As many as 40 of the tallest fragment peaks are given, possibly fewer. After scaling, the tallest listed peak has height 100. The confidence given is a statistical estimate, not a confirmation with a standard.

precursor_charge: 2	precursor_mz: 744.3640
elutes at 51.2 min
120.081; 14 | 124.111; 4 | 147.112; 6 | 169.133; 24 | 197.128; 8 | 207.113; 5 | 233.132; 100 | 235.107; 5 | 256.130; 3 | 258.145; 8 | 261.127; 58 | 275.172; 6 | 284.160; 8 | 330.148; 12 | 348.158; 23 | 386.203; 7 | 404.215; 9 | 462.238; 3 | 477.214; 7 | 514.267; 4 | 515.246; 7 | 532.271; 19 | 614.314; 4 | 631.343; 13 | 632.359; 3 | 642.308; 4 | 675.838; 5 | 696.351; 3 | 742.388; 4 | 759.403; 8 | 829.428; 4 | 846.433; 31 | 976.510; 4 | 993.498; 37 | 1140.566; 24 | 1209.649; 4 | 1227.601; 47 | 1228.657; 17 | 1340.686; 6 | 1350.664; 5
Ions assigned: 147.112 y1; 275.172 y2; 404.215 y3; 532.271 y4; 631.343 y5; 759.403 y6; 846.433 y7; 993.498 y8; 1140.566 y9; 1227.601 y10; 614.314 y10^2+; 1340.686 y11; 261.127 b2; 348.158 b3; 642.308 b5; 258.145 y2-17; 386.203 y3-18; 514.267 y4-18; 515.246 y4-17; 742.388 y6-17; 197.128 b2-64; 284.160 b3-64; 330.148 b3-18; 477.214 b4-18; 233.132 a2; 207.113 int SF-28; 235.107 int SF; 462.238 int FSQV; 120.081 F immonium
Putative peptide: M[+15.9949]LSFFSQVQEQK 0.99
Mods: oxidation on M1; Theoretical neutral mass: 1486.7126 Da; Share of listed intensity explained: 87%; Bond coverage: 11 of 11; Protein: Glucosylceramide transporter ABCA12 (ABCA12, Q86UK0); Species: Homo sapiens; Precursor neutral mass: 1486.713 Da

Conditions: The sample is from Homo sapiens. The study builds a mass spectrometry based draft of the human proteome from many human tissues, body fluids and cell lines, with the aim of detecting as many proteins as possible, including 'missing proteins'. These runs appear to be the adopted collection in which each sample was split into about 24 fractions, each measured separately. The peptides come from proteins digested with trypsin. Fragmentation technique: HCD.